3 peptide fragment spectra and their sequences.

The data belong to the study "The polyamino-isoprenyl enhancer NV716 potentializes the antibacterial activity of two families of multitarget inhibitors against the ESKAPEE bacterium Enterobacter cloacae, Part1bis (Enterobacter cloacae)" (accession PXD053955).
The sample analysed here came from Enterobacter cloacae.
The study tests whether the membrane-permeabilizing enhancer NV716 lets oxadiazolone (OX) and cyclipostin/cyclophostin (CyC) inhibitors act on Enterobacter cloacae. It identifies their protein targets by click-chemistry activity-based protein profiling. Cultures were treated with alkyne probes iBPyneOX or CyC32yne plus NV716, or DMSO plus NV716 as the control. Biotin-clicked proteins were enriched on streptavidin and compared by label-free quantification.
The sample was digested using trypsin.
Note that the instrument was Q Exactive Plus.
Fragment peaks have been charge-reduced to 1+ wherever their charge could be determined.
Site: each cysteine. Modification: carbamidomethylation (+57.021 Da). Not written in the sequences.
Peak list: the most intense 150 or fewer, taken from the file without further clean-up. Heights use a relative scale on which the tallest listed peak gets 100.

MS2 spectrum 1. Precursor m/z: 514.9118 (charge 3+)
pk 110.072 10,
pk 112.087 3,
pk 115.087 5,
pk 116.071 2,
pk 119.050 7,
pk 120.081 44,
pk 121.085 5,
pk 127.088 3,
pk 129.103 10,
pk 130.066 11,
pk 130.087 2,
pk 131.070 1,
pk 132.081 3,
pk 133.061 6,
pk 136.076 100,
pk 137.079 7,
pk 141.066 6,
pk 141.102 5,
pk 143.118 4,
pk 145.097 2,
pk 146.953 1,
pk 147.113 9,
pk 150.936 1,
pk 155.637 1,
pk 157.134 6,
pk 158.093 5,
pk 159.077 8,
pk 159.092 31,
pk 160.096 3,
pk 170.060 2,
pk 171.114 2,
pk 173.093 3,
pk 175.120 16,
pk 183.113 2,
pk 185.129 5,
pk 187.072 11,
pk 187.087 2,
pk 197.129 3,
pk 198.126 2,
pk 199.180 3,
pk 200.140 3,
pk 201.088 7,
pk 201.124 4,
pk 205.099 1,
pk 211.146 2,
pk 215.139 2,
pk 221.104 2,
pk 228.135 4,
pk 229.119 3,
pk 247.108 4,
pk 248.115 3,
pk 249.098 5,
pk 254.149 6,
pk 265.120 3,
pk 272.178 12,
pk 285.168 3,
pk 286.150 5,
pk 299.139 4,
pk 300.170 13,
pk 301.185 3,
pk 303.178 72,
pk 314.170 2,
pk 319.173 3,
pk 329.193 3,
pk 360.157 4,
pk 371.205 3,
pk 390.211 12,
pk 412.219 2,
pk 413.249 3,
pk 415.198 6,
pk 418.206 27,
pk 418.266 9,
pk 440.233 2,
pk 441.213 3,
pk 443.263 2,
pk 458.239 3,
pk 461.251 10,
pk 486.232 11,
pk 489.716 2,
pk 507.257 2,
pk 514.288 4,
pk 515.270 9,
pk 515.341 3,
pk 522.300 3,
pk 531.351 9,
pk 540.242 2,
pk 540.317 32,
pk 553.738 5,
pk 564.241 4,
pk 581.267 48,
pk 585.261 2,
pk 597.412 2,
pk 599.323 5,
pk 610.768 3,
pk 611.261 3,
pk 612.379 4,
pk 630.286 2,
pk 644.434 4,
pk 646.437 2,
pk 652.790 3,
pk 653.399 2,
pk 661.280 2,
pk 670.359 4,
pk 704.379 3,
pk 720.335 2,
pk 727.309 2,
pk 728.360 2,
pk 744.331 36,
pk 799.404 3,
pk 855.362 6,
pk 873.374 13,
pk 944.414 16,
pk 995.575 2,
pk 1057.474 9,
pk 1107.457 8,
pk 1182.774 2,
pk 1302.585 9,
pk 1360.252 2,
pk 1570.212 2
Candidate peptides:
  ADLWLAEYYDQR (confidence 0.99)
Calculated monoisotopic mass: 1541.7151 Da
Observed mass: 1541.714 Da
Peak annotations:
136.076	Y immonium
303.178	y2
581.267	y4
744.331	y5
159.092	W immonium
418.206	y3
944.414	y7
175.120	y1
873.374	y6
300.170	int LW
272.178	int LW-CO
486.232	b4
187.072	b2
159.077	a2
201.088	int AE
137.079	Y immonium iso1
415.198	y9(3+)
157.134	int LA-CO
855.362	y6-H2O
185.129	int LA
158.093	y1-NH3
599.323	b5
286.150	y2-NH3
670.359	b6
201.124	int DL-CO
564.241	y4-NH3
173.093	int AE-CO
285.168	y2-H2O
458.239	a4
112.087	R-NH3 immonium
160.096	W immonium iso1
799.404	b7
229.119	int DL
314.170	int LAE
727.309	y5-NH3

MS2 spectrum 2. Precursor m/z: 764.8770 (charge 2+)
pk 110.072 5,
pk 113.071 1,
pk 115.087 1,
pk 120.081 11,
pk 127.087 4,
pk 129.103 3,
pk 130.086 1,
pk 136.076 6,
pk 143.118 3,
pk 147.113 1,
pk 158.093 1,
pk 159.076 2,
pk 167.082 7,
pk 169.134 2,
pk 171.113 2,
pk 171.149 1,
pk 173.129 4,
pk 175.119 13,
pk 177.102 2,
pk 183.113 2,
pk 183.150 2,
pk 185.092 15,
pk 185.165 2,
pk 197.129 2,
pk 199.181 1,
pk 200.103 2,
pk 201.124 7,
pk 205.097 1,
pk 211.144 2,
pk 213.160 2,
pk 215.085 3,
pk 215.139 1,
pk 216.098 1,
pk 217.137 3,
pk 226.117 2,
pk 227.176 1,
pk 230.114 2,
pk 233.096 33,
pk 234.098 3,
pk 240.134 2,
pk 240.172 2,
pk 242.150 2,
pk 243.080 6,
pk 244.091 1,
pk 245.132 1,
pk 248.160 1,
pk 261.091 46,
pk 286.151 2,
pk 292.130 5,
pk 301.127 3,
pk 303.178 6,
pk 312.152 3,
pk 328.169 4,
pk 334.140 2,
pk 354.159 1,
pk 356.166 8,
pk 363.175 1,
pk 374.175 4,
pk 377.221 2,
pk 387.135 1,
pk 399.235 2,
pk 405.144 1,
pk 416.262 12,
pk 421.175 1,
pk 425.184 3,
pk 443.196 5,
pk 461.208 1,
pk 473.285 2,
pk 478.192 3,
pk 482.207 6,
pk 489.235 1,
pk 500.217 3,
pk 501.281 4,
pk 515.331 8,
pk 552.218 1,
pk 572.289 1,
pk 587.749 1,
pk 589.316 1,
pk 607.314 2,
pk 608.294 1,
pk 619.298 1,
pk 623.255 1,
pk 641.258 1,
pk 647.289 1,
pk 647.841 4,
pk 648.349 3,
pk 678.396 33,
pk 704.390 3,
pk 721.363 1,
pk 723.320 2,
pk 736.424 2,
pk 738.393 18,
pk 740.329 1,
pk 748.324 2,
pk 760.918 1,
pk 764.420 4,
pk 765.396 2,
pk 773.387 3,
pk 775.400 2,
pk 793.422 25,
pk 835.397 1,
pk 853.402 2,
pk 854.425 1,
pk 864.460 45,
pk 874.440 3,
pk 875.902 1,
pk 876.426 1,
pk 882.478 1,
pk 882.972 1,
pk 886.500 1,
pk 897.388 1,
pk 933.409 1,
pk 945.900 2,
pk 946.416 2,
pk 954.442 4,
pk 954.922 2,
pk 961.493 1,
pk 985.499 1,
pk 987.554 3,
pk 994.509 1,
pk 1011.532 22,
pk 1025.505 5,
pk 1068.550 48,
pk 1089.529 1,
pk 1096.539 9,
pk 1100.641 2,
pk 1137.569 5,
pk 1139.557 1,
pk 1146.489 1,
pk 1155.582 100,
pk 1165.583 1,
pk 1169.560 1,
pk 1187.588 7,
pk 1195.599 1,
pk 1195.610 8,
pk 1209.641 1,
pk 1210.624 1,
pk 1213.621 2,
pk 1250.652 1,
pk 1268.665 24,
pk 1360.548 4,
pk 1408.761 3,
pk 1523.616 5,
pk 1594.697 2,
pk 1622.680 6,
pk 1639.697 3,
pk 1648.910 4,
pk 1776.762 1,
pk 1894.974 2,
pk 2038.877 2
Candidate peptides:
  EMISGFADYVLQR (confidence 0.99)
Calculated monoisotopic mass: 1527.7392 Da
Observed mass: 1527.739 Da
Peak annotations:
1155.582	y10
1068.550	y9
261.091	b2
864.460	y7
678.396	y5
233.096	a2
793.422	y6
1268.665	y11
1011.532	y8
175.119	y1
416.262	y3
120.081	F immonium
515.331	y4
356.166	b3-H2O
201.124	int IS
243.080	b2-H2O
136.076	Y immonium
303.178	y2
1137.569	y10-H2O
443.196	b4-H2O
292.130	int SGF
173.129	int IS-CO
374.175	b3
500.217	b5-H2O
217.137	int MI-CO
234.098	a2 iso1
286.151	y2-NH3
213.160	int VL
399.235	y3-NH3
185.165	int VL-CO
177.102	int GF-CO
183.113	int IS-H2O
242.150	int LQ
334.140	int FAD
205.097	int GF
158.093	y1-NH3
1250.652	y11-H2O
647.289	b6-H2O
994.509	y8-NH3
245.132	int MI
461.208	b4

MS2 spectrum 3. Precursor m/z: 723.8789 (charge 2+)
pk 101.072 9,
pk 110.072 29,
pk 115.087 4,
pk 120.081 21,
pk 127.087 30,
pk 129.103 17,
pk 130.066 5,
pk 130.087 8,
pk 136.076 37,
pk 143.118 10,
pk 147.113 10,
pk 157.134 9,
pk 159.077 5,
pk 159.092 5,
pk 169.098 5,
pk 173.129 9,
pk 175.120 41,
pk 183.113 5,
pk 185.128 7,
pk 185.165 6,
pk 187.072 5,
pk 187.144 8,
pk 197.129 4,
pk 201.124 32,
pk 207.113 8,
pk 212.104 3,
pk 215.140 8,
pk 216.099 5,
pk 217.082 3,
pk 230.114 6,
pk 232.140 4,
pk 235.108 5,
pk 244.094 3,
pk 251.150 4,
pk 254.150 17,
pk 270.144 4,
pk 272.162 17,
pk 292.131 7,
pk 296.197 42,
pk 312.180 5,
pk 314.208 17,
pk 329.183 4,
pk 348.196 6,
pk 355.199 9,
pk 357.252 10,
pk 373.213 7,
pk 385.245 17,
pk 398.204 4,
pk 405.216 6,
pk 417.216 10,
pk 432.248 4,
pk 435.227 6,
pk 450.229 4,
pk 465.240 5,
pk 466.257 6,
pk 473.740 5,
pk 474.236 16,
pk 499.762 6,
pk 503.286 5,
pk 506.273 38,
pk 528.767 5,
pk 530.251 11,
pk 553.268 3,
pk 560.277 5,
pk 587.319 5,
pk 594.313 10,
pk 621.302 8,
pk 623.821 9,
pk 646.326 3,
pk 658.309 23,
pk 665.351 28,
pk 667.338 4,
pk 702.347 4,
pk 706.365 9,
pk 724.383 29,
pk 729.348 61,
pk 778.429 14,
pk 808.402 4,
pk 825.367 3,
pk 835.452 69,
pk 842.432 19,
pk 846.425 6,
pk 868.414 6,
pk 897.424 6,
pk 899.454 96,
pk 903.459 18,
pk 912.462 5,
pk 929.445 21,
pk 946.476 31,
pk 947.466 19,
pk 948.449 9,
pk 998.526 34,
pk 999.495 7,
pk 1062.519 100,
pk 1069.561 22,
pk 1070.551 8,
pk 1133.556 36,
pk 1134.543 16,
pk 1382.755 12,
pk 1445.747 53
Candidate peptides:
  LSIAYGIAQAM[Oxidation]HR (confidence 0.99)
Calculated monoisotopic mass: 1445.7449 Da
Observed mass: 1445.743 Da
Peak annotations:
1062.519	y9
899.454	y8
835.452	y8-CH4SO
729.348	y6
296.197	b3-H2O
175.120	y1
136.076	Y immonium
1133.556	y10
201.124	b2
110.072	H immonium
665.351	y6-CH4SO
658.309	y5
1069.561	y10-CH4SO
842.432	y7
254.150	int SIA-H2O
314.208	b3
385.245	b4
272.162	int SIA
778.429	y7-CH4SO
530.251	y4
594.313	y5-CH4SO
357.252	a4
157.134	int IA-CO
101.072	Q immonium
623.821	y11(2+)
173.129	a2
207.113	int AY-CO
292.131	int AYG
185.128	int IA
466.257	y4-CH4SO
435.227	int SIAY
405.216	int IAYG
312.180	y2
587.319	b6-H2O
235.108	int AY
183.113	b2-H2O
667.338	y12(2+)
450.229	y8(2+)